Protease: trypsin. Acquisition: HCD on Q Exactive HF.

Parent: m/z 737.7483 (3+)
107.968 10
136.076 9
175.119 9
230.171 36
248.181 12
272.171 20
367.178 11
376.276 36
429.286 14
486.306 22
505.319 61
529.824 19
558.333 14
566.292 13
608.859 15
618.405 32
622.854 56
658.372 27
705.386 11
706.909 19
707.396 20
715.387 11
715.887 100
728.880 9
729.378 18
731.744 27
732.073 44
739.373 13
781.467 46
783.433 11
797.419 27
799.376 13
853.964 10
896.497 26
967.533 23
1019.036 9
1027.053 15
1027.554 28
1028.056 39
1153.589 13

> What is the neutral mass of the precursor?
2210.223 Da. Working: subtract the proton mass 1.00728 from the m/z, then multiply by 3.

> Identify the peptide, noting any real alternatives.
[TMT6plex]-K[TMT6plex]AAQNSGEADYIEK[TMT6plex]
Match probability: 99%

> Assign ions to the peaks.
136.076,Y immonium
230.171,whole tag
376.276,y1
429.286,b4^2
486.306,b5^2
505.319,y2
529.824,b6^2
558.333,b7^2
618.405,y3
622.854,b8^2
658.372,b9^2
715.887,b10^2
731.744,prec-18^3
732.073,prec-17^3
781.467,y4
797.419,b11^2
853.964,b12^2
896.497,y5
967.533,y6
1153.589,y8

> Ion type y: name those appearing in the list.
y1, y2, y3, y4, y5, y6 and y8.

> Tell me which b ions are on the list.
b4, b5, b6, b7, b8, b9, b10, b11 and b12.